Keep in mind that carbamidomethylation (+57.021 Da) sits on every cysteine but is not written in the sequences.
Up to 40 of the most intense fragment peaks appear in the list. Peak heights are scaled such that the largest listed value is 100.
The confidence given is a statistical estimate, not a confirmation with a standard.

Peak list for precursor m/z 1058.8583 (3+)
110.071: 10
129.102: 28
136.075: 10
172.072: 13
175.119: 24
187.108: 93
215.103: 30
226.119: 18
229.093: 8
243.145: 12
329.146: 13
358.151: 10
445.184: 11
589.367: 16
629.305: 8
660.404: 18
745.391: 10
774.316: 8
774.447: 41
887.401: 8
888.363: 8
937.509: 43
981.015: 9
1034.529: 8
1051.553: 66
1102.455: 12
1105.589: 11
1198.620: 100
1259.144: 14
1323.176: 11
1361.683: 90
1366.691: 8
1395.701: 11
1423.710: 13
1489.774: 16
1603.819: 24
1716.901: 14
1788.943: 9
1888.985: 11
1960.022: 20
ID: DVNGGSGASGYHIATALNKYFNYNASTILR
ID confidence: 0.99
Formula: C140H212N40O45; Precursor mass error: +0.0 ppm; Explained intensity: 88%; Bonds covered: 20 of 29; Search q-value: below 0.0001; Measured neutral mass: 3173.553 Da; Residues the ladder does not order: D1-V2, G7-A8, S9-Y11, T15-A16, S26-L29
Fragment ions:
* 110.071 = Imm-H
* 136.075 = Imm-Y
* 172.072 = internal NG
* 175.119 = y1
* 187.108 = a2
* 215.103 = b2
* 229.093 = internal NGG
* 243.145 = internal NK
* 329.146 = b3
* 358.151 = internal GYH
* 445.184 = internal SGYH
* 589.367 = y5
* 660.404 = y6
* 745.391 = y12++
* 774.447 = y7
* 937.509 = y8
* 1034.529 = y9-NH3
* 1051.553 = y9
* 1102.455 = b12
* 1105.589 = y19++
* 1198.620 = y10
* 1259.144 = y22++
* 1323.176 = y24++
* 1361.683 = y11
* 1366.691 = y25++
* 1423.710 = y27++
* 1489.774 = y12
* 1603.819 = y13
* 1716.901 = y14
* 1888.985 = y16
* 1960.022 = y17

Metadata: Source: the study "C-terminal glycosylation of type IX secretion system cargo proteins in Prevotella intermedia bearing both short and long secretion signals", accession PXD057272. Organism: Prevotella intermedia ATCC 25611 = DSM 20706. Experimental condition: strain: ATCC 25611; medium: brain-heart infusion and tryptic soy broth with hemin, vitamin K and cysteine; time: 24 h growth. Digestion enzyme: trypsin. Mass spectrometer: Orbitrap Fusion Lumos.